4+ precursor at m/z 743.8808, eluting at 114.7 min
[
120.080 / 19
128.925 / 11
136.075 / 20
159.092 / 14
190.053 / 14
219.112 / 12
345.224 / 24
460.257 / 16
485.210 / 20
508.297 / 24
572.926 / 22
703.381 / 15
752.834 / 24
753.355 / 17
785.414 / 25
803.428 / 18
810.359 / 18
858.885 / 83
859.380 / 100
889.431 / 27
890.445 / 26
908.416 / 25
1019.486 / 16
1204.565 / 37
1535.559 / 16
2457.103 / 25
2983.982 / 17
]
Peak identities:
- y3+, 345.224
- y4+, 460.257
- y6+, 703.381
- y8+, 889.431
- y10+, 1204.565
- y13++, 752.834
- y14++, 810.359
- y15++, 858.885
- y15+++, 572.926
- y16++, 908.416
- b2+, 219.112
- b8+, 803.428
- b8-H2O+, 785.414
- immonium F, 120.080
- immonium W, 159.092
- y15++ 13C, 859.380
Call: FAAGELLTLLQVPDGGWWEGEKDDGLR
Estimated confidence: 90%
Modified residues: none; Monoisotopic mass: 2971.4716 Da; Mass error: +7.6 ppm; Cleavages seen: 11 of 26; Residues the ladder does not order: F1-A2, A3-T8, L9-Q11, G15-W17, W18-E19, G20-E21, K22-D23, G25-R27

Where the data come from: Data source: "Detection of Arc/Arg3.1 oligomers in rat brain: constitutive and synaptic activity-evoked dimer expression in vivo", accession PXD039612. Organism(s): Rattus norvegicus. The peptides result from digestion with trypsin. Instrument used: Orbitrap Exploris 480. Fragmentation used: HCD.